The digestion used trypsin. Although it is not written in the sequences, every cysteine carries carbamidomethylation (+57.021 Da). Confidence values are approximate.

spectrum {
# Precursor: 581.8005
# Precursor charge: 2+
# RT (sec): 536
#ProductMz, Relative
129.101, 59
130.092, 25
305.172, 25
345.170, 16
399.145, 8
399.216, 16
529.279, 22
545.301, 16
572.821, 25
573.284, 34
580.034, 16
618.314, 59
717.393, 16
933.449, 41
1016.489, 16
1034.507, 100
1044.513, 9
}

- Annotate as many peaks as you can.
  y3 +GTK = 305.17; y6 +ANQ = 618.31; y7 +V = 717.39; y9 +DT = 933.45; y10 +T = 1034.51; b3 +KTD = 345.17; b5 +TV = 545.30; b10 = 1016.49; y1-H2O = 129.10; y5-H2O = 529.28; precursor-H2O 2+ = 572.82; precursor-NH3 2+ = 573.28

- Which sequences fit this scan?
  1) KTDTVANQGTK - 99%

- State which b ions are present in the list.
  b3, b5 and b10.

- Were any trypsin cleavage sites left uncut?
  The chain stayed uncut after K1, which makes 1.

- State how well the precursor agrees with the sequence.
  Referenced to the computed m/z of 581.8068, the error is -10.8 ppm.

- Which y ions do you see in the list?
  y3, y6, y7, y9 and y10.